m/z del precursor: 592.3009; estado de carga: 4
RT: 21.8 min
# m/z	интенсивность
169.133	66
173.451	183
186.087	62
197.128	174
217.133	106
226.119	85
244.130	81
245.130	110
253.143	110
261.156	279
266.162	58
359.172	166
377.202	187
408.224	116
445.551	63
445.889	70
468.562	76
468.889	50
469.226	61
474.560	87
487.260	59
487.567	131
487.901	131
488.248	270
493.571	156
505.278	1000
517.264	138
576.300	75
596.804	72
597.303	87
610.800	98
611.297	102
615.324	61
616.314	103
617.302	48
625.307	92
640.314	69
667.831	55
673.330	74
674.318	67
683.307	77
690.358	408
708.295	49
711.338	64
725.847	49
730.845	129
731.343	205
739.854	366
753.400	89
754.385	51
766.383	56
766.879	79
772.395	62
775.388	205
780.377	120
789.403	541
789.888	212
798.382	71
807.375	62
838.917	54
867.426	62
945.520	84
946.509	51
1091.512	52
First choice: [Acetyl]-LGYQHKWAGHNSGVVGQPFNK
Posterior probability: 0.40
Other contenders: another sequence or form, 0.60
Fragment assignments:
186.09 internal GQ
217.13 internal PF-CO
226.12 internal QP
244.13 y2-NH3
245.13 internal PF
253.14 y4++
261.16 y2
266.16 internal HK
359.17 internal PFN
408.22 y3
445.55 b11+++
445.89 b11+++ isotope
474.56 b12+++
488.25 y4-NH3
493.57 b13+++
505.28 y4
610.80 b10++
611.30 b10++ isotope
616.31 y5-NH3
667.83 b11++
673.33 y6-NH3
690.36 y6
711.34 b12++
730.85 b13-H2O++
731.34 b13-NH3++
739.85 b13++
772.40 y7-NH3
780.38 b14-H2O++
789.40 parent+++
838.92 b15++
867.43 b16++
945.52 y9

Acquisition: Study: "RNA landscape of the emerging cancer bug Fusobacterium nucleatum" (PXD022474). The sample is from Fusobacterium nucleatum subsp. nucleatum ATCC 23726. Experimental condition: strain: ATCC 23726. The peptides come from proteins digested with trypsin. Precursors were fragmented using HCD; instrument: Orbitrap Fusion.